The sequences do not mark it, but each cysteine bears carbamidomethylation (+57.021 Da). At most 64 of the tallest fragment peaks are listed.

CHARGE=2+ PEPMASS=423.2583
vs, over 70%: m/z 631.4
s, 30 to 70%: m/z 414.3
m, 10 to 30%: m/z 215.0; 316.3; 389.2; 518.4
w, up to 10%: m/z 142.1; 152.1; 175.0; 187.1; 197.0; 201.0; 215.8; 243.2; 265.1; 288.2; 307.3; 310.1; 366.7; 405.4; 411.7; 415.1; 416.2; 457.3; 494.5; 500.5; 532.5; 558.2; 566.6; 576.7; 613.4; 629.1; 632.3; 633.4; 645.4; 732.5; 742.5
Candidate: LTIETIR - near certain
Chemical formula: C37H68N10O12 | Matched intensity: 83% | Bonds covered: 4 of 6 | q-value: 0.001 | Measured neutral mass: 844.502 Da
Peak identities:
187.1  a2
215.0  b2
310.1  b3-H2O
316.3  y5++
389.2  y3
414.3  precursor-H2O++
457.3  b4
518.4  y4
631.4  y5
632.3  y5 13C
732.5  y6

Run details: The study's record names Acetobacterium wieringae and Anaerotignum neopropionicum DSM 3847. Recorded for this sample: strain: Acetobacterium wieringae strain JM + Anaerotignum neopropionicum DSM 3847; material: cell pellet; treatment: carbon monoxide with 20 mM acetate; medium: basal medium with 1 mM formate, 0.1 g/L yeast extract, 20 mM acetate, CO/N2/CO2 (50:30:20) headspace; time: day 15; extract: SDS lysate, in-gel trypsin digest; fraction: gel slice 1. Proteins were cut into peptides with trypsin. Instrument = LTQ Orbitrap; fragmentation = CID. Fragment tolerance: 0.5 m/z.